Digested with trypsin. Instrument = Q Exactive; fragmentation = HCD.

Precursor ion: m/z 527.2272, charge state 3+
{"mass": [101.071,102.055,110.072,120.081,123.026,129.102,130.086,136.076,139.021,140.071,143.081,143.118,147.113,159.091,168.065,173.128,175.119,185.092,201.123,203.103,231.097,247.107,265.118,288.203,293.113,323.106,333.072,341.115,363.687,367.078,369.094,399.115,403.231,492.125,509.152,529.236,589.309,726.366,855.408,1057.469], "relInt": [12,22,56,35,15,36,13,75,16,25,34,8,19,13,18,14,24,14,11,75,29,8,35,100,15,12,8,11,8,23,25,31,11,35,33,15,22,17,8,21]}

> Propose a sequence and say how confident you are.
TEYESDEHWDLR (confidence 0.99)

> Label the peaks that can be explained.
175.119 = y1, 288.203 = y2, 403.231 = y3, 589.309 = y4, 726.366 = y5, 363.687 = y5^2+, 855.408 = y6, 1057.469 = y8, 529.236 = y8^2+, 231.097 = b2, 203.103 = a2, 265.118 = int(EY-CO), 293.113 = int(EY), 102.055 = immonium E, 110.072 = immonium H, 136.076 = immonium Y, 159.091 = immonium W

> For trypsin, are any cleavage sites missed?
Zero.

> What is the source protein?
LD33178p (CG12258, Q9VF83), residues 39 to 50.

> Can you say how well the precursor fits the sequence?
The deviation from the calculated m/z of 527.2268 is +0.7 ppm.